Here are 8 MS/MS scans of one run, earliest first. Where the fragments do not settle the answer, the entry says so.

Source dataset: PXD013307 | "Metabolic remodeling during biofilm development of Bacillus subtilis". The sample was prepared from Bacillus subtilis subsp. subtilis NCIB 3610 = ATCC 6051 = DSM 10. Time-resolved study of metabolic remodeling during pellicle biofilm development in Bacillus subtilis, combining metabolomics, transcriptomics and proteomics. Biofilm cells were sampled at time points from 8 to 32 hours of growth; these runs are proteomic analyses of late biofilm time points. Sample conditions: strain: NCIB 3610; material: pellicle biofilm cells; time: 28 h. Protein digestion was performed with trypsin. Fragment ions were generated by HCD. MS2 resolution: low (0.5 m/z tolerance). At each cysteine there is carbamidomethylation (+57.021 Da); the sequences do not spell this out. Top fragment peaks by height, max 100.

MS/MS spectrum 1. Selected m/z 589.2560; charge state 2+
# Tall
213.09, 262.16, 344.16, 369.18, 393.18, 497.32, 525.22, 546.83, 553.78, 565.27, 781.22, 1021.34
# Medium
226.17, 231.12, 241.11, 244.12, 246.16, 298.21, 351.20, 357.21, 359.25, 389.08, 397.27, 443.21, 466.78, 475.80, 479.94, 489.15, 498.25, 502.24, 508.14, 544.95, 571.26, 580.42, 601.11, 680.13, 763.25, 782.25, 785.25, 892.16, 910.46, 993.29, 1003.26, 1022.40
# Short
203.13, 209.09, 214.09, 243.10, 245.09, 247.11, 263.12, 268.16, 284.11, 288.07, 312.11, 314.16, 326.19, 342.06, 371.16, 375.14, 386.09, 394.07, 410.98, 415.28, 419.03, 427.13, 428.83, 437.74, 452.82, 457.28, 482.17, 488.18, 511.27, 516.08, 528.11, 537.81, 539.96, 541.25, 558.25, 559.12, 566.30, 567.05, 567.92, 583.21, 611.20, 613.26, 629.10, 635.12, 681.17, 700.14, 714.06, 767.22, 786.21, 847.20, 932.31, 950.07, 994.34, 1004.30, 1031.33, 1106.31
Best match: ALT(-h2o)ETDGDMDK
Reliability: tentative, 60%
Also possible: ALTET(-h2o)DGDMDK (speculative, 20%); ALTE(-h2o)TDGDMDK (speculative, 10%)
Positional isomers that this scan does not fully resolve.
Fragment assignments for the first candidate:
| m/z | ion |
|---|---|
| 781.22 | y7+ |
| 565.27 | y5+ |
| 553.78 | y10++ |
| 393.18 | y3+ |
| 497.32 | y9++ |
| 262.16 | y2+ |
| 369.18 | a4+ |
| 680.13 | y6+ |
| 580.42 | parent-H2O++ |
| 910.46 | y8+ |
| 993.29 | y9+ |
| 397.27 | b4+ |
| 785.25 | b8+ |
| 782.25 | y7+ iso1 |
| 508.14 | y4+ |
| 244.12 | y2-H2O+ |
| 394.07 | y3+ iso1 |
| 994.34 | y9+ iso1 |
| 566.30 | y5+ iso1 |
| 268.16 | b3+ |
| 613.26 | b6+ |
| 681.17 | y6+ iso1 |
| 786.21 | b8+ iso1 |
| 1106.31 | y10+ |
| 1031.33 | b10+ |
| 375.14 | y3-H2O+ |

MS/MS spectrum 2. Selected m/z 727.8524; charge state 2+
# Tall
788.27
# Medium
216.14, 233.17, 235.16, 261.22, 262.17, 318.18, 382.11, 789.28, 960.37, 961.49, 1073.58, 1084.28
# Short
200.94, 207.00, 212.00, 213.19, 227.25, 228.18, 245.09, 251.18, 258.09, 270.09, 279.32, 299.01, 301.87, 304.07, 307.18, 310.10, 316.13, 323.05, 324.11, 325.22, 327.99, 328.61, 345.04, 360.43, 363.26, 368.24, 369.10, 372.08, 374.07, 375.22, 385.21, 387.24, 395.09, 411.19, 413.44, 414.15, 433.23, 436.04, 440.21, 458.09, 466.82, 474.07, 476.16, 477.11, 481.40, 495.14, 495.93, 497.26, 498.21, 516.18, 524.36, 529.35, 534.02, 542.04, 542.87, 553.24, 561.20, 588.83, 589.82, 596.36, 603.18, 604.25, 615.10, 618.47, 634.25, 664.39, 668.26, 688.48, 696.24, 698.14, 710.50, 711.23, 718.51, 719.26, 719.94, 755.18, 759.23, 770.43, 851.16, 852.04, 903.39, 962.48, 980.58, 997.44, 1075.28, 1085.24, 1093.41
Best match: YAM(ox)IGDPSQTISR
Reliability: firm, 99%
Fragment assignments:
| m/z | ion |
|---|---|
| 788.27 | y7+ |
| 960.37 | y9+ |
| 382.11 | b3+ |
| 1073.58 | y10+ |
| 235.16 | b2+ |
| 789.28 | y7+ iso1 |
| 262.17 | y2+ |
| 961.49 | y9+ iso1 |
| 207.00 | a2+ |
| 495.14 | b4+ |
| 375.22 | y3+ |
| 477.11 | b4-H2O+ |
| 476.16 | y4+ |
| 903.39 | y8+ |
| 770.43 | y7-H2O+ |
| 245.09 | y2-NH3+ |

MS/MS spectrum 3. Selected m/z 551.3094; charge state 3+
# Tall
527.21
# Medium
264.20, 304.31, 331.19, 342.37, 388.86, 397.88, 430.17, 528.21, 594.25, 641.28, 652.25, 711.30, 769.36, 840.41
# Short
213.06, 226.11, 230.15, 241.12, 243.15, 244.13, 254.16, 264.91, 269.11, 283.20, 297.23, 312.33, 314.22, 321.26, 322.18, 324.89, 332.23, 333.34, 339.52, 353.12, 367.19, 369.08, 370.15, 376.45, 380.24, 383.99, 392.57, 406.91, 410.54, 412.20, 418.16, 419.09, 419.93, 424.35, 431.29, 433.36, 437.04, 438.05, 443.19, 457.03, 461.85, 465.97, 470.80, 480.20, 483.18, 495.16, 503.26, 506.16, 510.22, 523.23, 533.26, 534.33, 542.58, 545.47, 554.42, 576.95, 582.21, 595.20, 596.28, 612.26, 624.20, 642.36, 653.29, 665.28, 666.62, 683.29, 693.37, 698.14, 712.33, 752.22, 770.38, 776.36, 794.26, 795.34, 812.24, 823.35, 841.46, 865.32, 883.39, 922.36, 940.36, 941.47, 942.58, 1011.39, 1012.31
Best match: unidentified

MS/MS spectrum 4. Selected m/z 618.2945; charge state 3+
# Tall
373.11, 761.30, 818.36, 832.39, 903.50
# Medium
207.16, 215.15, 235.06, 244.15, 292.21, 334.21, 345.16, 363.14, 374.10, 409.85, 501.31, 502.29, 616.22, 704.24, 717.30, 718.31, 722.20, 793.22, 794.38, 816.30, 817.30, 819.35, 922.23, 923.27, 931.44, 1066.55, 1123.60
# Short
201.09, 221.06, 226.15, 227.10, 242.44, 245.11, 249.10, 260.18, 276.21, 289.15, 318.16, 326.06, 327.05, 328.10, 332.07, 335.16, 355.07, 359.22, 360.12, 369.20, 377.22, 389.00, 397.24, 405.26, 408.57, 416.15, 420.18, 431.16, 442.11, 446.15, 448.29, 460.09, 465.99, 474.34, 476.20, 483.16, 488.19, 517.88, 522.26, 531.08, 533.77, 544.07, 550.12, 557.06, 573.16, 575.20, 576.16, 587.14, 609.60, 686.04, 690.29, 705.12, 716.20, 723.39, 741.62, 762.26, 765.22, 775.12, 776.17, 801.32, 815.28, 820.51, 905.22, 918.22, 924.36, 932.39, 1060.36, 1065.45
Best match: GMTTS(-h2o)DFAEITTDKPEK
Reliability: speculative, 30%
Also possible: GMT(-h2o)TSDFAEITTDKPEK (speculative, 25%); GMTT(-h2o)SDFAEITTDKPEK (speculative, 25%); GMTTSD(-h2o)FAEITTDKPEK (speculative, 10%)
Positional isomers that this scan does not fully resolve.
Fragment assignments for the first candidate:
| m/z | ion |
|---|---|
| 373.11 | y3+ |
| 818.36 | y7+ |
| 717.30 | y6+ |
| 819.35 | y7+ iso1 |
| 409.85 | y7++ |
| 501.31 | y4+ |
| 722.20 | b7+ |
| 374.10 | y3+ iso1 |
| 363.14 | a4+ |
| 616.22 | y5+ |
| 922.23 | b9+ |
| 718.31 | y6+ iso1 |
| 793.22 | b8+ |
| 704.24 | b7-H2O+ |
| 931.44 | y8+ |
| 723.39 | b7+ iso1 |
| 460.09 | b5+ |
| 355.07 | y3-H2O+ |
| 575.20 | b6+ |
| 442.11 | b5-H2O+ |
| 276.21 | y2+ |
| 801.32 | y7-NH3+ |
| 483.16 | y4-H2O+ |
| 359.22 | y6++ |
| 705.12 | b7-H2O+ iso1 |
| 397.24 | b8++ |

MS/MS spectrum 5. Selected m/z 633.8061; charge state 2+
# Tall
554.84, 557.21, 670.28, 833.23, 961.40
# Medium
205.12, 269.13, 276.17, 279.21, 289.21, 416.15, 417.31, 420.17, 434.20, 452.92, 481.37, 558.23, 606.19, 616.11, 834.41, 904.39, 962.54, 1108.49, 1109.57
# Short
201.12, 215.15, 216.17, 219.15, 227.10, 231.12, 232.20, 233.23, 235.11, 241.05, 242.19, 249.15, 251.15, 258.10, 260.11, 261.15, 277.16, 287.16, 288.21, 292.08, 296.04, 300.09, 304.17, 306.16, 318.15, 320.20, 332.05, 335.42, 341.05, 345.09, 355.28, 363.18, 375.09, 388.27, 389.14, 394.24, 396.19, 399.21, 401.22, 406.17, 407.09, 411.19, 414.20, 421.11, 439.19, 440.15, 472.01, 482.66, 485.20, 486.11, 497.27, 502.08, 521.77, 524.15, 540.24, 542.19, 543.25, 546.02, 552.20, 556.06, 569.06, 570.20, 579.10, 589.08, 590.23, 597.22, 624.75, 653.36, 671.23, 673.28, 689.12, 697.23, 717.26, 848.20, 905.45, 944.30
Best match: SAFGAYLHMGGR
Reliability: firm, 99%
Fragment assignments:
| m/z | ion |
|---|---|
| 557.21 | y5+ |
| 961.40 | y9+ |
| 833.23 | y7+ |
| 554.84 | y10++ |
| 670.28 | y6+ |
| 420.17 | y4+ |
| 481.37 | y9++ |
| 289.21 | y3+ |
| 904.39 | y8+ |
| 1108.49 | y10+ |
| 962.54 | y9+ iso1 |
| 417.31 | y7++ |
| 834.41 | y7+ iso1 |
| 434.20 | b5+ |
| 558.23 | y5+ iso1 |
| 452.92 | y8++ |
| 416.15 | b5-H2O+ |
| 1109.57 | y10+ iso1 |
| 363.18 | b4+ |
| 671.23 | y6+ iso1 |
| 345.09 | b4-H2O+ |
| 406.17 | a5+ |
| 306.16 | b3+ |
| 597.22 | b6+ |
| 288.21 | b3-H2O+ |
| 624.75 | parent-H2O++ |
| 905.45 | y8+ iso1 |
| 540.24 | y5-NH3+ |
| 421.11 | y4+ iso1 |
| 215.15 | y2-NH3+ |
| 653.36 | y6-NH3+ |

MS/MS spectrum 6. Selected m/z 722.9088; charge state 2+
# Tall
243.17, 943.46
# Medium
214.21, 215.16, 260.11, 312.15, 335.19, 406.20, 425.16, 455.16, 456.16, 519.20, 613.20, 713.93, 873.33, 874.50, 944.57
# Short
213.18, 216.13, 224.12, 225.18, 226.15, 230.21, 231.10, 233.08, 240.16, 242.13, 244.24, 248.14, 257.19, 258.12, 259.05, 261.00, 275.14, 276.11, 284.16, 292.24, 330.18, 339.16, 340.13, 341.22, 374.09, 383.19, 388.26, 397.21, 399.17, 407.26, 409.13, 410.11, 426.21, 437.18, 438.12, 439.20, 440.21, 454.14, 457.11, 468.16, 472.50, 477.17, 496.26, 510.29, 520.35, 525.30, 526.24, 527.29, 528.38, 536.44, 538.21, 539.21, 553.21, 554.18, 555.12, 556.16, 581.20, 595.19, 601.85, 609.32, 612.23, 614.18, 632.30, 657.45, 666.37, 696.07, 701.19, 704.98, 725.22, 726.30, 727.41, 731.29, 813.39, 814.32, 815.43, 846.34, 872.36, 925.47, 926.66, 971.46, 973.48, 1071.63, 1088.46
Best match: LEMKPDVILASTK
Reliability: firm, 99%
Fragment assignments:
| m/z | ion |
|---|---|
| 943.46 | y9+ |
| 243.17 | b2+ |
| 215.16 | a2+ |
| 713.93 | parent-H2O++ |
| 944.57 | y9+ iso1 |
| 519.20 | y5+ |
| 406.20 | y4+ |
| 335.19 | y3+ |
| 248.14 | y2+ |
| 472.50 | y9++ |
| 536.44 | y10++ |
| 225.18 | b2-H2O+ |
| 632.30 | y6+ |
| 1071.63 | y10+ |
| 601.85 | y11++ |
| 813.39 | b7+ |
| 520.35 | y5+ iso1 |
| 231.10 | y2-NH3+ |
| 581.20 | b5-H2O+ |
| 374.09 | b3+ |
| 925.47 | y9-H2O+ |
| 230.21 | y2-H2O+ |
| 407.26 | y4+ iso1 |
| 388.26 | y4-H2O+ |
| 814.32 | b7+ iso1 |

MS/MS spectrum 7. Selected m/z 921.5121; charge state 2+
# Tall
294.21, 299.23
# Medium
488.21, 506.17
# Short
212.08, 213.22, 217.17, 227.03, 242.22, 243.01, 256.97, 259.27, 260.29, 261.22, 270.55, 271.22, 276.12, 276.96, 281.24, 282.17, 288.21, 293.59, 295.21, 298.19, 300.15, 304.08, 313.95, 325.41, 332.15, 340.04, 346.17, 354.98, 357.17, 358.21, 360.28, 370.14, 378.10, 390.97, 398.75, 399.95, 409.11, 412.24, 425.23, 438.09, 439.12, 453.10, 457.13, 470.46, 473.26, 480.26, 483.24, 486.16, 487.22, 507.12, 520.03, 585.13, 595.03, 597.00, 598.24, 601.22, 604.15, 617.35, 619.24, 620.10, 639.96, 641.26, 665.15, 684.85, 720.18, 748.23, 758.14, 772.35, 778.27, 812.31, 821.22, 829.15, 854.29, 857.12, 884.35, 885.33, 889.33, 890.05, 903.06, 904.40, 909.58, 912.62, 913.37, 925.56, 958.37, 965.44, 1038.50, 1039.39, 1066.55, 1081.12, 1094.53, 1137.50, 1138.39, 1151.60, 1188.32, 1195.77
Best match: NAIIATGSRPIELPN(deam)FK
Reliability: speculative, 30%
Fragment assignments:
| m/z | ion |
|---|---|
| 294.21 | y2+ |
| 299.23 | b3+ |
| 506.17 | y4+ |
| 488.21 | y4-H2O+ |
| 276.12 | y2-H2O+ |
| 1066.55 | a11+ |
| 409.11 | y3+ |
| 884.35 | b9+ |
| 412.24 | b4+ |
| 507.12 | y4+ iso1 |
| 619.24 | y5+ |
| 483.24 | b5+ |
| 885.33 | b9+ iso1 |
| 282.17 | b3-NH3+ |
| 641.26 | b7+ |
| 1094.53 | b11+ |
| 958.37 | y8+ |
| 748.23 | y6+ |

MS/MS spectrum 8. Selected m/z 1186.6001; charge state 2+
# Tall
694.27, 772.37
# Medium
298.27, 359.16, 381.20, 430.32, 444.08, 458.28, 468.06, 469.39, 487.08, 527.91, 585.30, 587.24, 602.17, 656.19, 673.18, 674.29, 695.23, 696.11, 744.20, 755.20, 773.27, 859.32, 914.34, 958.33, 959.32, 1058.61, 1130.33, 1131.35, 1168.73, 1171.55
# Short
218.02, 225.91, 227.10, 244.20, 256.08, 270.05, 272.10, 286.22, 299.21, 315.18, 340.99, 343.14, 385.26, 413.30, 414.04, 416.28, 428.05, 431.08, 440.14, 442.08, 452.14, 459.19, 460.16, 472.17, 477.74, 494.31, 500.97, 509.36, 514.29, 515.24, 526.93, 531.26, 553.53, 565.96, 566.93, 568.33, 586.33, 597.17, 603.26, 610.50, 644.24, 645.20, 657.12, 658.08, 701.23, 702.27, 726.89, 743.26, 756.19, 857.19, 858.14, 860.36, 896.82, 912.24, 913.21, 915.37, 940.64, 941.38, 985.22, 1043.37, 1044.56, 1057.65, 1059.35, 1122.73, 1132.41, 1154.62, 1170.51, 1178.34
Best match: WKDTAAVSVVLASEGYPESYAK picked at isotope +1
Reliability: firm, 99%
Fragment assignments:
| m/z | ion |
|---|---|
| 694.27 | y6+ |
| 772.37 | b7+ |
| 298.27 | b2-NH3+ |
| 695.23 | y6+ iso1 |
| 673.18 | b6+ |
| 468.06 | y4+ |
| 914.34 | y8+ |
| 958.33 | b9+ |
| 859.32 | b8+ |
| 381.20 | y3+ |
| 430.32 | b3+ |
| 755.20 | b7-NH3+ |
| 585.30 | b5-NH3+ |
| 656.19 | b6-NH3+ |
| 959.32 | b9+ iso1 |
| 773.27 | b7+ iso1 |
| 602.17 | b5+ |
| 674.29 | b6+ iso1 |
| 1130.33 | y10+ |
| 315.18 | b2+ |
| 645.20 | a6+ |
| 857.19 | y7+ |
| 915.37 | y8+ iso1 |
| 1043.37 | y9+ |
| 1057.65 | b10+ |
| 218.02 | y2+ |
| 860.36 | b8+ iso1 |
| 514.29 | b4-NH3+ |
| 941.38 | b9-NH3+ |
| 597.17 | y5+ |
| 657.12 | b6-NH3+ iso1 |
| 756.19 | b7-NH3+ iso1 |
| 531.26 | b4+ |
| 1170.51 | b11+ |